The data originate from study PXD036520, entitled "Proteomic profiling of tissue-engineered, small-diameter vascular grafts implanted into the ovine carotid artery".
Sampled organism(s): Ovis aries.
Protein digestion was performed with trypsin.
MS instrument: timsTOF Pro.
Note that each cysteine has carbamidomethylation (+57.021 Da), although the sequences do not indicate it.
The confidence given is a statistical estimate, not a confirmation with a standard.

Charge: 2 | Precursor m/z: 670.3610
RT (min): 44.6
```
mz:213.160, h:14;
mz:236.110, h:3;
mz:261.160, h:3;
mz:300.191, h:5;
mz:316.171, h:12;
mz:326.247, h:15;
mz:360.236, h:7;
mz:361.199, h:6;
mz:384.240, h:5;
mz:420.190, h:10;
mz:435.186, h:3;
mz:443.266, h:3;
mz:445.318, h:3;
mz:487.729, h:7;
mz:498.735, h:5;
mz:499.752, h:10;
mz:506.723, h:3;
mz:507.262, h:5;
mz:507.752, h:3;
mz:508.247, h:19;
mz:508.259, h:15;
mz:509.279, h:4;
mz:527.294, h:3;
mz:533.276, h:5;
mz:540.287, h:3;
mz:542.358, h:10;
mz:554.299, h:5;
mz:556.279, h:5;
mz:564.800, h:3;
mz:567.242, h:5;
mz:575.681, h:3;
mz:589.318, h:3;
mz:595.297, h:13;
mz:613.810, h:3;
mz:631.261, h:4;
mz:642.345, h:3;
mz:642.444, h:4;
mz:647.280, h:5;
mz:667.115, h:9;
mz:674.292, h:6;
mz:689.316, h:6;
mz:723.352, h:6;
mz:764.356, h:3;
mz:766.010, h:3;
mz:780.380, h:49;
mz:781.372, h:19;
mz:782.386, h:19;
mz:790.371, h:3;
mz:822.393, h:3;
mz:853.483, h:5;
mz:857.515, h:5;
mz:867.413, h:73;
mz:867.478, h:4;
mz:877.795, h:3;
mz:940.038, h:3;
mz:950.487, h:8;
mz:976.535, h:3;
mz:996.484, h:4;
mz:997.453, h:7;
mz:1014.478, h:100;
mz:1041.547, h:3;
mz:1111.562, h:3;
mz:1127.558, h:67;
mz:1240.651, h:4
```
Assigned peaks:
y8: 1014.48
y7: 867.41
y9: 1127.56
y6: 780.38
y3: 508.26
b3: 326.25
b2: 213.16
y4: 595.30
int. FSGQ: 420.19
y8-NH3: 997.45
y5: 723.35
y2: 361.20
y8-H2O^2+: 498.74
y10: 1240.65
y8-H2O: 996.48
int. LF: 261.16
y8^2+: 507.75
Sequence: VLLFSGQSFWR (confidence 0.99)
Modified residues: none; Chemical formula: C65H94N16O15; Intensity explained: 60%; Bonds covered: 9 of 10; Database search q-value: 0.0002; Residues the ladder does not order: W10-R11